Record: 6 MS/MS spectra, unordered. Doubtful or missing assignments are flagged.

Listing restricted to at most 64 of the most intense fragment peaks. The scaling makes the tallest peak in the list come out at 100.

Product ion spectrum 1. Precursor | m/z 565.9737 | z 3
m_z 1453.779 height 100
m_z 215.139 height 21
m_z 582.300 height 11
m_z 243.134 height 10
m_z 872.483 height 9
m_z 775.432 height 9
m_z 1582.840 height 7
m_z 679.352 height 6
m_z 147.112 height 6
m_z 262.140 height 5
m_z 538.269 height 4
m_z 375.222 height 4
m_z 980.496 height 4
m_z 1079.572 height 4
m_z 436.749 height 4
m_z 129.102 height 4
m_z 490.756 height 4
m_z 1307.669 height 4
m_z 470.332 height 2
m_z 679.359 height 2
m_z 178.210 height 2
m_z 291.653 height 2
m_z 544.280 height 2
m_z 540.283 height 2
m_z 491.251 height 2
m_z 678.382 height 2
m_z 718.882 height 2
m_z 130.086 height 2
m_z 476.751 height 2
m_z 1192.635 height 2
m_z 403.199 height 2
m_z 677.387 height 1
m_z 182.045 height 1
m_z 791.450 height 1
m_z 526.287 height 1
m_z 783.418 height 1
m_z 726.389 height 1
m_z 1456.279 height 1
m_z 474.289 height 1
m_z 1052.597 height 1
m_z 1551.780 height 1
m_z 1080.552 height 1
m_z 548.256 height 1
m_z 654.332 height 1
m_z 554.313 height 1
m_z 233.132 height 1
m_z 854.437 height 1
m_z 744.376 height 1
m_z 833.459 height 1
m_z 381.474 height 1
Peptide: IEPARQEPPGFVLDK 99%
Modified residues: none
Calculated mass: 1694.8992 Da
Precursor error: +0.1 ppm
Source protein: COMM domain-containing protein 4 isoform X1 (LOC113499248, A0A7E5W4B3)
Position in protein: 112-126
Precursor neutral mass: 1694.899 Da
Residues the ladder does not order: P3-E7, G10-F11
Labelled peaks:
129.102: y1-H2O+
130.086: y1-NH3+
147.112: y1+
215.139: a2+
243.134: b2+
262.140: y2+
375.222: y3+
436.749: y8++
474.289: y4+
582.300: PARQE internal
678.382: y6+
679.352: PARQEP internal
718.882: y13-NH3++
775.432: y7+
872.483: y8+
1453.779: y13+
1582.840: y14+

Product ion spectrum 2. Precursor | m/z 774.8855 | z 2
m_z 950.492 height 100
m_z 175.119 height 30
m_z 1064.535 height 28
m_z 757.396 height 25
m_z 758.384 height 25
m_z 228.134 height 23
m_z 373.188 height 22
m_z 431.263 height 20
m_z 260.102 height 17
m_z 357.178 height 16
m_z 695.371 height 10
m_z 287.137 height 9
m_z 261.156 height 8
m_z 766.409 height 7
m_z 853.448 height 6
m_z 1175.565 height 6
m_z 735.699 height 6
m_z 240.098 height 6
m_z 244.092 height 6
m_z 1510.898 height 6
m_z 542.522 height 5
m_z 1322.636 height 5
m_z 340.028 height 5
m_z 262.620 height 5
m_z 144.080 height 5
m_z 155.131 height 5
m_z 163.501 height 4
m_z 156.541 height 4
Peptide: LNEQNPSATYGINK 99%
Modified residues: none
Calculated mass: 1547.7580 Da
Precursor error: -1.0 ppm
Source protein: Cysteine proteinase 15A-like (LOC113491911, A0A7E5V9F9)
Position in protein: 70-83
Precursor neutral mass: 1547.756 Da
Residues the ladder does not order: L1-N2, T9-Y10, G11-I12, N13-K14
Labelled peaks:
228.134: b2+
244.092: NE internal
261.156: y2+
357.178: b3+
431.263: y4+
695.371: y6+
766.409: y7+
853.448: y8+
950.492: y9+
1064.535: y10+
1175.565: y11-NH3+

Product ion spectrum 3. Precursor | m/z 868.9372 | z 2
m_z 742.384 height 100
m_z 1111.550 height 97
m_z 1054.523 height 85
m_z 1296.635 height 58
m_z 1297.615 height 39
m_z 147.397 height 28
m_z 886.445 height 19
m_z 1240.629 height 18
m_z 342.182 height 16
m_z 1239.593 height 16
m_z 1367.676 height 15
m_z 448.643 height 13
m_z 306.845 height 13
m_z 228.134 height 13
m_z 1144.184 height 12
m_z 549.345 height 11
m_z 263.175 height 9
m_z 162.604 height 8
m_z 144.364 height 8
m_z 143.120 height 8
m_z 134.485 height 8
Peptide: AVGAAAGGAGPAGSPPGSTAGR 90%
Modified residues: none
Calculated mass: 1735.8602 Da
Precursor error: -0.2 ppm
Source protein: Hemolin (LOC113504177, A0A7E5WPS0)
Position in protein: 774-795
Precursor neutral mass: 1735.860 Da
Residues the ladder does not order: A1-G3, G8-A9, P11-A12, G13-S14, P15-R22
Labelled peaks:
143.120: a2+
228.134: b3+
742.384: y8+
886.445: y10+
1054.523: y12+
1111.550: y13+
1239.593: y15+
1296.635: y16+
1367.676: y17+

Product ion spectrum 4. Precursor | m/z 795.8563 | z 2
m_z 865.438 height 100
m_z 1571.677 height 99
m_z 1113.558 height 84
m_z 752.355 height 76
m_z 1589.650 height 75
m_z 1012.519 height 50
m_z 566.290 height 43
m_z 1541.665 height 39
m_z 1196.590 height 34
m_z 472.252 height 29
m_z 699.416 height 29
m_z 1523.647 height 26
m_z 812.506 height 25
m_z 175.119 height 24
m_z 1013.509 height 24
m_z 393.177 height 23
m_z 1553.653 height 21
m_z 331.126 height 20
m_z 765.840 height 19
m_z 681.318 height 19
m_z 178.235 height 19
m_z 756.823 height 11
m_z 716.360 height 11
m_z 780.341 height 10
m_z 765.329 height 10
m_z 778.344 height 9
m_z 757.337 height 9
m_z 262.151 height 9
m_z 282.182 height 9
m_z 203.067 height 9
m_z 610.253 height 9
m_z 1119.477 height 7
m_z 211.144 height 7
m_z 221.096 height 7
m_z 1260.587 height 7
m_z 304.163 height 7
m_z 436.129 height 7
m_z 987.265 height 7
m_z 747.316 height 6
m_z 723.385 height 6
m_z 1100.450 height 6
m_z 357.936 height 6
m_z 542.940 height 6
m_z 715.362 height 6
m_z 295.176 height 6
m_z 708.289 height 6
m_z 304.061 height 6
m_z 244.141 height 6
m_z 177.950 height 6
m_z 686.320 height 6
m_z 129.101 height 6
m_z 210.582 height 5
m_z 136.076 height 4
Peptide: SDQM[+15.9949]TFLADYVER 99%
Modified residues: oxidation on M4
Calculated mass: 1589.7032 Da
Precursor error: -3.2 ppm
Source protein: Endoplasmin (LOC113506484, A0A7E5WWA9)
Position in protein: 513-525
Precursor neutral mass: 1589.698 Da
Residues the ladder does not order: S1-D2, Y10-V11
Labelled peaks:
136.076: imm Y
175.119: y1+
203.067: b2+
304.163: y2+
331.126: b3+
566.290: y4+
681.318: y5+
686.320: y11-NH3++
752.355: y6+
865.438: y7+
1012.519: y8+
1113.558: y9+
1196.590: y10-CH4SO+
1260.587: y10+

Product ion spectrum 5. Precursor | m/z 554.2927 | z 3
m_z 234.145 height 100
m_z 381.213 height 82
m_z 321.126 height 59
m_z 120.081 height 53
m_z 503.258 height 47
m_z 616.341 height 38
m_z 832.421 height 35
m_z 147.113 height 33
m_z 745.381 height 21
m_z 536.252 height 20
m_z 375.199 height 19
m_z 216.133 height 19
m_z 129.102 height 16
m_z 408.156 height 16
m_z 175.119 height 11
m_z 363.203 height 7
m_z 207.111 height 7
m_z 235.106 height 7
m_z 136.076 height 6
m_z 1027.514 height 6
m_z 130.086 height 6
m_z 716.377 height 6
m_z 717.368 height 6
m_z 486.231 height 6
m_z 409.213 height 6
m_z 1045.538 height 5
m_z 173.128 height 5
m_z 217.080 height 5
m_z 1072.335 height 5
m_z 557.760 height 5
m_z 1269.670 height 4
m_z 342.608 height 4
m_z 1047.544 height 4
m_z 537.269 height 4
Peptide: KHVYTSLSELQAER 50%; alternatively KHVYTSLSEIQAER 50%
Precursor neutral mass: 1659.856 Da
Labelled peaks under the best match:
136.076: imm Y
175.119: y1+
375.199: y3+
486.231: y4-NH3+
503.258: y4+
616.341: y5+
716.377: b6+
745.381: y6+
832.421: y7+
1027.514: b9-H2O+
1045.538: b9+
1269.670: b11-NH3+

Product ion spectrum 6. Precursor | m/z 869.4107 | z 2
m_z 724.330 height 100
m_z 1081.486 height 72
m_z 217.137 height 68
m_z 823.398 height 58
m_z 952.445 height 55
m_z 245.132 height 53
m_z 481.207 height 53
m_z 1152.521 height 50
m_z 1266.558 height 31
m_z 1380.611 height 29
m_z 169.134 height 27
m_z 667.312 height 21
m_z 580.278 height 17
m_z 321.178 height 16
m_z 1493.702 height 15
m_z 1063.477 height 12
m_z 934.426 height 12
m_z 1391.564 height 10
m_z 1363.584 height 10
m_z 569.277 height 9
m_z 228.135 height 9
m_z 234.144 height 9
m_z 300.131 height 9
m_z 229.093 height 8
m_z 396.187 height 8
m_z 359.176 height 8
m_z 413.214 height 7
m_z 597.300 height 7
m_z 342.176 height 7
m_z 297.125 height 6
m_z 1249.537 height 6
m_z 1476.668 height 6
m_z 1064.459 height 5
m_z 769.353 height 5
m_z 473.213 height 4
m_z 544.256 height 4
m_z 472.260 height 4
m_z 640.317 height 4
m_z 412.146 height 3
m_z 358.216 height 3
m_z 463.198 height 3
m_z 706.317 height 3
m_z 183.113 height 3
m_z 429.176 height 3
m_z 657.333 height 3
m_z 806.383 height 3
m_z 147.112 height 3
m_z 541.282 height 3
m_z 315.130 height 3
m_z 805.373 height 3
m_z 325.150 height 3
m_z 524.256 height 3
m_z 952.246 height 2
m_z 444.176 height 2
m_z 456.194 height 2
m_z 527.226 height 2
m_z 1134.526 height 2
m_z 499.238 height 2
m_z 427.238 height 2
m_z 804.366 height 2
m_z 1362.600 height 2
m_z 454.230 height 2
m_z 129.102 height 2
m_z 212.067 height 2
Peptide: IMLNNAEEVGSVC[+57.0215]SSK 99%
Modified residues: carbamidomethylation on C13
Calculated mass: 1736.8073 Da
Precursor error: -0.3 ppm
Precursor neutral mass: 1736.807 Da
Residues the ladder does not order: I1-M2
Labelled peaks:
129.102: y1-H2O+
147.112: y1+
217.137: a2+
228.135: LN internal
229.093: NN internal
234.144: y2+
245.132: b2+
300.131: NNA internal
315.130: NAE internal
321.178: y3+
342.176: LNN internal
358.216: b3+
359.176: MLN internal
413.214: LNNA internal
429.176: NNAE internal
444.176: NAEE internal
463.198: y4-H2O+
472.260: b4+
481.207: y4+
569.277: b5-NH3+
580.278: y5+
640.317: b6-NH3+
657.333: b6+
667.312: y6+
706.317: y7-H2O+
724.330: y7+
769.353: b7-NH3+
804.366: y15-NH3++
806.383: y8-NH3+
823.398: y8+
934.426: y9-H2O+
952.445: y9+
1063.477: y10-H2O+
1064.459: y10-NH3+
1081.486: y10+
1134.526: y11-H2O+
1152.521: y11+
1249.537: y12-NH3+
1266.558: y12+
1362.600: y13-H2O+
1363.584: y13-NH3+
1380.611: y13+
1476.668: y14-NH3+
1493.702: y14+

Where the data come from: The study's record names Spodoptera frugiperda and Trichoplusia ni. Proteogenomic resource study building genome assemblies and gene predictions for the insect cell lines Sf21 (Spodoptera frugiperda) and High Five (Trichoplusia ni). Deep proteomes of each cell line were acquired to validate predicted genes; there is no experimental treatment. Proteolysis was carried out with trypsin. These are deconvoluted peaks, so an ion of higher charge, the precursor included, can appear at its 1+ m/z.